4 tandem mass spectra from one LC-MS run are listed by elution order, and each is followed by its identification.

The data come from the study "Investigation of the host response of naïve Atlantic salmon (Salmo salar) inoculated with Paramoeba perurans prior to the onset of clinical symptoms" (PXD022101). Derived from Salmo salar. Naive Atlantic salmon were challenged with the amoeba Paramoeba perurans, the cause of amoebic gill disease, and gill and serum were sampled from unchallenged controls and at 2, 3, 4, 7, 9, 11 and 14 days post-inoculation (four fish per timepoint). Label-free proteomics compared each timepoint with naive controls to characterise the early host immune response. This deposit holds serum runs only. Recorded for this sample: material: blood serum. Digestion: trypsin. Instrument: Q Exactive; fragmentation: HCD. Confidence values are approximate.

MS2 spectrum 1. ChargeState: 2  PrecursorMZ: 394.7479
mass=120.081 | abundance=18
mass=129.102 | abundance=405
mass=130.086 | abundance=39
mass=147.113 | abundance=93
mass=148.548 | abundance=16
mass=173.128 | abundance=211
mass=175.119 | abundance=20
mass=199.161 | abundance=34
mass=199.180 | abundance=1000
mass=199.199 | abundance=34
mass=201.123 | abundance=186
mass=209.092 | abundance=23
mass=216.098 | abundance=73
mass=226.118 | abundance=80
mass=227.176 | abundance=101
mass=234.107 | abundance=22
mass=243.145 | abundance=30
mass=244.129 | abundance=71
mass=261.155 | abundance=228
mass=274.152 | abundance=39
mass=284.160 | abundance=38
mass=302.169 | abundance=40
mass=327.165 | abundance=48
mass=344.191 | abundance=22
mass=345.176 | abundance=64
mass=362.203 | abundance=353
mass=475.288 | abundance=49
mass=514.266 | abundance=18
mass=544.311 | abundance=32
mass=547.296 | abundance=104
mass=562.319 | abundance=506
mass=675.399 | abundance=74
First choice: LISITNK
Probability: 0.99
Observed mass: 787.481 Da
Ions assigned:
mass=120.081 | abundance=18 | ann=?
mass=129.102 | abundance=405 | ann=y1-H2O
mass=130.086 | abundance=39 | ann=y1-NH3
mass=147.113 | abundance=93 | ann=y1
mass=148.548 | abundance=16 | ann=?
mass=173.128 | abundance=211 | ann=IS-CO internal
mass=175.119 | abundance=20 | ann=?
mass=199.161 | abundance=34 | ann=?
mass=199.180 | abundance=1000 | ann=a2
mass=199.199 | abundance=34 | ann=?
mass=201.123 | abundance=186 | ann=IS internal
mass=209.092 | abundance=23 | ann=?
mass=216.098 | abundance=73 | ann=TN internal
mass=226.118 | abundance=80 | ann=?
mass=227.176 | abundance=101 | ann=b2
mass=234.107 | abundance=22 | ann=?
mass=243.145 | abundance=30 | ann=y2-H2O
mass=244.129 | abundance=71 | ann=y2-NH3
mass=261.155 | abundance=228 | ann=y2
mass=274.152 | abundance=39 | ann=?
mass=284.160 | abundance=38 | ann=SIT-H2O internal
mass=302.169 | abundance=40 | ann=SIT internal
mass=327.165 | abundance=48 | ann=?
mass=344.191 | abundance=22 | ann=y3-H2O
mass=345.176 | abundance=64 | ann=y3-NH3
mass=362.203 | abundance=353 | ann=y3
mass=475.288 | abundance=49 | ann=y4
mass=514.266 | abundance=18 | ann=?
mass=544.311 | abundance=32 | ann=y5-H2O
mass=547.296 | abundance=104 | ann=?
mass=562.319 | abundance=506 | ann=y5
mass=675.399 | abundance=74 | ann=y6

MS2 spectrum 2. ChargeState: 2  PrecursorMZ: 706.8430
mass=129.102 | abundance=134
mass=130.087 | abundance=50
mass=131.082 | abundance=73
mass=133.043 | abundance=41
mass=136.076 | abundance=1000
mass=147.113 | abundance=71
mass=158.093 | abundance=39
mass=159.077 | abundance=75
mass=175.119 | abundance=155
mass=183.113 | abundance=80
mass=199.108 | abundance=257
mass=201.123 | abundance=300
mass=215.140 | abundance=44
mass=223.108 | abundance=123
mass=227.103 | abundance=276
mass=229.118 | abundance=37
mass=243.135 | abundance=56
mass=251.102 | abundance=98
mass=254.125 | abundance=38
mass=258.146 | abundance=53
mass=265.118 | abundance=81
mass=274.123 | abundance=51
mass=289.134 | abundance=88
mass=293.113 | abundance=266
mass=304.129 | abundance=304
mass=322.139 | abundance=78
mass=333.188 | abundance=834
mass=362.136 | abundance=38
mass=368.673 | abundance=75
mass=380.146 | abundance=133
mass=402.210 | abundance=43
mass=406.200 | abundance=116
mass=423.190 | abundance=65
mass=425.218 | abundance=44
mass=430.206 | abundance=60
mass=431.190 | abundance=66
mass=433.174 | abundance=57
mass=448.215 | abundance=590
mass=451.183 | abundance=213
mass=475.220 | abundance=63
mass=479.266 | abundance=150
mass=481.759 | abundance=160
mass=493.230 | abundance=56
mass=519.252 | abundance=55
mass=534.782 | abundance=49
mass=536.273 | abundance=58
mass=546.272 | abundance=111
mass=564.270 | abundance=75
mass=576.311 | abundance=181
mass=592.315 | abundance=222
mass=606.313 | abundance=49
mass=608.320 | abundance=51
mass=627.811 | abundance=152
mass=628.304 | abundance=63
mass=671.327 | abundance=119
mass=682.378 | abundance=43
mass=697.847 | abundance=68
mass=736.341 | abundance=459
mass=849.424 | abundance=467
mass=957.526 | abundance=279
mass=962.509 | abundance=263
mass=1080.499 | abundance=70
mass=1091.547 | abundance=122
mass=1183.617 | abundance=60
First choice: ASYELLC(+57.02)KDGTR
Probability: 0.99
Observed mass: 1411.671 Da
Ions assigned:
mass=129.102 | abundance=134 | ann=?
mass=130.087 | abundance=50 | ann=?
mass=131.082 | abundance=73 | ann=a2
mass=133.043 | abundance=41 | ann=Imm-C(cam)
mass=136.076 | abundance=1000 | ann=Imm-Y
mass=147.113 | abundance=71 | ann=?
mass=158.093 | abundance=39 | ann=y1-NH3
mass=159.077 | abundance=75 | ann=b2
mass=175.119 | abundance=155 | ann=y1
mass=183.113 | abundance=80 | ann=?
mass=199.108 | abundance=257 | ann=?
mass=201.123 | abundance=300 | ann=?
mass=215.140 | abundance=44 | ann=EL-CO internal
mass=223.108 | abundance=123 | ann=SY-CO internal
mass=227.103 | abundance=276 | ann=?
mass=229.118 | abundance=37 | ann=?
mass=243.135 | abundance=56 | ann=EL internal
mass=251.102 | abundance=98 | ann=SY internal
mass=254.125 | abundance=38 | ann=?
mass=258.146 | abundance=53 | ann=?
mass=265.118 | abundance=81 | ann=YE-CO internal
mass=274.123 | abundance=51 | ann=LC(+57.02) internal
mass=289.134 | abundance=88 | ann=C(+57.02)K internal
mass=293.113 | abundance=266 | ann=YE internal
mass=304.129 | abundance=304 | ann=b3-H2O
mass=322.139 | abundance=78 | ann=b3
mass=333.188 | abundance=834 | ann=y3
mass=362.136 | abundance=38 | ann=SYE-H2O internal
mass=368.673 | abundance=75 | ann=y6++
mass=380.146 | abundance=133 | ann=SYE internal
mass=402.210 | abundance=43 | ann=?
mass=406.200 | abundance=116 | ann=YEL internal
mass=423.190 | abundance=65 | ann=a4
mass=425.218 | abundance=44 | ann=y7++
mass=430.206 | abundance=60 | ann=y4-H2O
mass=431.190 | abundance=66 | ann=y4-NH3
mass=433.174 | abundance=57 | ann=b4-H2O
mass=448.215 | abundance=590 | ann=y4
mass=451.183 | abundance=213 | ann=b4
mass=475.220 | abundance=63 | ann=?
mass=479.266 | abundance=150 | ann=?
mass=481.759 | abundance=160 | ann=y8++
mass=493.230 | abundance=56 | ann=SYEL internal
mass=519.252 | abundance=55 | ann=?
mass=534.782 | abundance=49 | ann=?
mass=536.273 | abundance=58 | ann=a5
mass=546.272 | abundance=111 | ann=?
mass=564.270 | abundance=75 | ann=b5
mass=576.311 | abundance=181 | ann=y5
mass=592.315 | abundance=222 | ann=?
mass=606.313 | abundance=49 | ann=?
mass=608.320 | abundance=51 | ann=?
mass=627.811 | abundance=152 | ann=y10++
mass=628.304 | abundance=63 | ann=?
mass=671.327 | abundance=119 | ann=y11++
mass=682.378 | abundance=43 | ann=?
mass=697.847 | abundance=68 | ann=precursor-H2O++
mass=736.341 | abundance=459 | ann=y6
mass=849.424 | abundance=467 | ann=y7
mass=957.526 | abundance=279 | ann=?
mass=962.509 | abundance=263 | ann=y8
mass=1080.499 | abundance=70 | ann=b9
mass=1091.547 | abundance=122 | ann=y9
mass=1183.617 | abundance=60 | ann=?

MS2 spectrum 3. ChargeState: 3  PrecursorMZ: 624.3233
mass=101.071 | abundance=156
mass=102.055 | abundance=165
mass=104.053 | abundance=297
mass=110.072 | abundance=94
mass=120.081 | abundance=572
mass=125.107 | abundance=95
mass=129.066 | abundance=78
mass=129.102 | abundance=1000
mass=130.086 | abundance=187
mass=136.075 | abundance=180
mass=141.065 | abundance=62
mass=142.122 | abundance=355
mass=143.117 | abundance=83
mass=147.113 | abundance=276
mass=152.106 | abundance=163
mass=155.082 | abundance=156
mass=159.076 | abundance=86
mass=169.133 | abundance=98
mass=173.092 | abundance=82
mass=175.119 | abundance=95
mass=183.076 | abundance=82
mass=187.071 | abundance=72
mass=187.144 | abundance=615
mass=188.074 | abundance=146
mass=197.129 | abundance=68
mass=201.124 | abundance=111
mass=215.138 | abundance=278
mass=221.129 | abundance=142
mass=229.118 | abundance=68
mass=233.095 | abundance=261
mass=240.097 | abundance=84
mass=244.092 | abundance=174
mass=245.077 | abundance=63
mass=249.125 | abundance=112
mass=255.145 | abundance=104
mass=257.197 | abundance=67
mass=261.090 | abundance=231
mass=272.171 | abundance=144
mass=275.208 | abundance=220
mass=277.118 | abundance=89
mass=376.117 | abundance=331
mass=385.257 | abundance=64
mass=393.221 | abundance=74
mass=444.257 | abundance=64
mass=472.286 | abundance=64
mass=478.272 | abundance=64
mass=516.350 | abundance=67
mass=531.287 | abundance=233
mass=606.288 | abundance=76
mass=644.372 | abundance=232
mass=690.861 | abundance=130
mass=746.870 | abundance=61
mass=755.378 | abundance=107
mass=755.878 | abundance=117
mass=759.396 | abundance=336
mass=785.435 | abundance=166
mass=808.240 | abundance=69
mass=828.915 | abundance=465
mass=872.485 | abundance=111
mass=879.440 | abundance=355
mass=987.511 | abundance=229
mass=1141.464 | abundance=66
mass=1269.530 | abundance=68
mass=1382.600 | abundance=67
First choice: LTFEVERDYSDQIKK
Probability: 0.99
Observed mass: 1869.948 Da
Ions assigned:
mass=101.071 | abundance=156 | ann=Imm-Q
mass=102.055 | abundance=165 | ann=Imm-E
mass=104.053 | abundance=297 | ann=?
mass=110.072 | abundance=94 | ann=?
mass=120.081 | abundance=572 | ann=Imm-F
mass=125.107 | abundance=95 | ann=?
mass=129.066 | abundance=78 | ann=?
mass=129.102 | abundance=1000 | ann=y1-H2O
mass=130.086 | abundance=187 | ann=y1-NH3
mass=136.075 | abundance=180 | ann=Imm-Y
mass=141.065 | abundance=62 | ann=?
mass=142.122 | abundance=355 | ann=?
mass=143.117 | abundance=83 | ann=?
mass=147.113 | abundance=276 | ann=y1
mass=152.106 | abundance=163 | ann=?
mass=155.082 | abundance=156 | ann=?
mass=159.076 | abundance=86 | ann=?
mass=169.133 | abundance=98 | ann=?
mass=173.092 | abundance=82 | ann=?
mass=175.119 | abundance=95 | ann=?
mass=183.076 | abundance=82 | ann=?
mass=187.071 | abundance=72 | ann=?
mass=187.144 | abundance=615 | ann=a2
mass=188.074 | abundance=146 | ann=?
mass=197.129 | abundance=68 | ann=b2-H2O
mass=201.124 | abundance=111 | ann=?
mass=215.138 | abundance=278 | ann=b2
mass=221.129 | abundance=142 | ann=?
mass=229.118 | abundance=68 | ann=?
mass=233.095 | abundance=261 | ann=?
mass=240.097 | abundance=84 | ann=?
mass=244.092 | abundance=174 | ann=?
mass=245.077 | abundance=63 | ann=?
mass=249.125 | abundance=112 | ann=?
mass=255.145 | abundance=104 | ann=?
mass=257.197 | abundance=67 | ann=y2-H2O
mass=261.090 | abundance=231 | ann=?
mass=272.171 | abundance=144 | ann=?
mass=275.208 | abundance=220 | ann=y2
mass=277.118 | abundance=89 | ann=?
mass=376.117 | abundance=331 | ann=?
mass=385.257 | abundance=64 | ann=?
mass=393.221 | abundance=74 | ann=?
mass=444.257 | abundance=64 | ann=?
mass=472.286 | abundance=64 | ann=?
mass=478.272 | abundance=64 | ann=?
mass=516.350 | abundance=67 | ann=y4
mass=531.287 | abundance=233 | ann=?
mass=606.288 | abundance=76 | ann=?
mass=644.372 | abundance=232 | ann=?
mass=690.861 | abundance=130 | ann=y11++
mass=746.870 | abundance=61 | ann=y12-NH3++
mass=755.378 | abundance=107 | ann=y12++
mass=755.878 | abundance=117 | ann=y12++ isotope
mass=759.396 | abundance=336 | ann=?
mass=785.435 | abundance=166 | ann=?
mass=808.240 | abundance=69 | ann=?
mass=828.915 | abundance=465 | ann=y13++
mass=872.485 | abundance=111 | ann=?
mass=879.440 | abundance=355 | ann=y14++
mass=987.511 | abundance=229 | ann=?
mass=1141.464 | abundance=66 | ann=?
mass=1269.530 | abundance=68 | ann=?
mass=1382.600 | abundance=67 | ann=?

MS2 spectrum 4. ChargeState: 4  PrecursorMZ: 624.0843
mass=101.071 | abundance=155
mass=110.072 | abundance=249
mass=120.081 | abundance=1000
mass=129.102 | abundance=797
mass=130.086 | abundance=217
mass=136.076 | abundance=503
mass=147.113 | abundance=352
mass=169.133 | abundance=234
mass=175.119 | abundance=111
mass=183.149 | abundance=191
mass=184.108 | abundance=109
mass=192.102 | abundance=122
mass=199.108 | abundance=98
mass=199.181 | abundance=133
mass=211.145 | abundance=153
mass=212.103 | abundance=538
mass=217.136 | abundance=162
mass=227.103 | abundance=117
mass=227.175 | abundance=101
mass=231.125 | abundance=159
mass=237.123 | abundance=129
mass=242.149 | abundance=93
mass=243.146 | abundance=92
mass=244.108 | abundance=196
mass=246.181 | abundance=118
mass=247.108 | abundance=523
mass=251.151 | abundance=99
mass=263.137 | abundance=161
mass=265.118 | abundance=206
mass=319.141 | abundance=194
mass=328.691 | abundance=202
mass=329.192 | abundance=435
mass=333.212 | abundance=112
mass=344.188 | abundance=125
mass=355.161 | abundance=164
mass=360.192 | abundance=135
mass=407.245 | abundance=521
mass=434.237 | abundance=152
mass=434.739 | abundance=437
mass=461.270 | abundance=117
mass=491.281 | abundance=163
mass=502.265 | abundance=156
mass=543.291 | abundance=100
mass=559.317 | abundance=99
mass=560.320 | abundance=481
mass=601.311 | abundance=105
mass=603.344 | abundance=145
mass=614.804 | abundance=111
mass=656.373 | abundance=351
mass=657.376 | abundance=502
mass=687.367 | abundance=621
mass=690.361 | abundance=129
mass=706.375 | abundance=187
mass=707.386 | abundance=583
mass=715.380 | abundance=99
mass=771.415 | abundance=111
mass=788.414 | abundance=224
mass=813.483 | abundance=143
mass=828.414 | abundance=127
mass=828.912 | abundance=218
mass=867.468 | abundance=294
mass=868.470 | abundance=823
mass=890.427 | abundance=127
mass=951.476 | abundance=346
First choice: KNGFLFIQTDKHIYTPEQSVK
Probability: 0.99
Observed mass: 2492.308 Da
Ions assigned:
mass=101.071 | abundance=155 | ann=Imm-Q
mass=110.072 | abundance=249 | ann=Imm-H
mass=120.081 | abundance=1000 | ann=Imm-F
mass=129.102 | abundance=797 | ann=y1-H2O
mass=130.086 | abundance=217 | ann=y1-NH3
mass=136.076 | abundance=503 | ann=Imm-Y
mass=147.113 | abundance=352 | ann=y1
mass=169.133 | abundance=234 | ann=?
mass=175.119 | abundance=111 | ann=?
mass=183.149 | abundance=191 | ann=?
mass=184.108 | abundance=109 | ann=?
mass=192.102 | abundance=122 | ann=?
mass=199.108 | abundance=98 | ann=?
mass=199.181 | abundance=133 | ann=?
mass=211.145 | abundance=153 | ann=?
mass=212.103 | abundance=538 | ann=?
mass=217.136 | abundance=162 | ann=?
mass=227.103 | abundance=117 | ann=?
mass=227.175 | abundance=101 | ann=?
mass=231.125 | abundance=159 | ann=?
mass=237.123 | abundance=129 | ann=?
mass=242.149 | abundance=93 | ann=?
mass=243.146 | abundance=92 | ann=b2
mass=244.108 | abundance=196 | ann=?
mass=246.181 | abundance=118 | ann=y2
mass=247.108 | abundance=523 | ann=?
mass=251.151 | abundance=99 | ann=?
mass=263.137 | abundance=161 | ann=?
mass=265.118 | abundance=206 | ann=?
mass=319.141 | abundance=194 | ann=NGF internal
mass=328.691 | abundance=202 | ann=?
mass=329.192 | abundance=435 | ann=?
mass=333.212 | abundance=112 | ann=y3
mass=344.188 | abundance=125 | ann=y6++
mass=355.161 | abundance=164 | ann=PEQ internal
mass=360.192 | abundance=135 | ann=?
mass=407.245 | abundance=521 | ann=?
mass=434.237 | abundance=152 | ann=?
mass=434.739 | abundance=437 | ann=?
mass=461.270 | abundance=117 | ann=y4
mass=491.281 | abundance=163 | ann=?
mass=502.265 | abundance=156 | ann=?
mass=543.291 | abundance=100 | ann=b5-NH3
mass=559.317 | abundance=99 | ann=?
mass=560.320 | abundance=481 | ann=b5
mass=601.311 | abundance=105 | ann=y10++
mass=603.344 | abundance=145 | ann=?
mass=614.804 | abundance=111 | ann=?
mass=656.373 | abundance=351 | ann=?
mass=657.376 | abundance=502 | ann=?
mass=687.367 | abundance=621 | ann=y6
mass=690.361 | abundance=129 | ann=b6-NH3
mass=706.375 | abundance=187 | ann=b12-H2O++
mass=707.386 | abundance=583 | ann=b6
mass=715.380 | abundance=99 | ann=b12++
mass=771.415 | abundance=111 | ann=?
mass=788.414 | abundance=224 | ann=y7
mass=813.483 | abundance=143 | ann=?
mass=828.414 | abundance=127 | ann=y14-H2O++
mass=828.912 | abundance=218 | ann=y14-NH3++
mass=867.468 | abundance=294 | ann=?
mass=868.470 | abundance=823 | ann=?
mass=890.427 | abundance=127 | ann=?
mass=951.476 | abundance=346 | ann=y8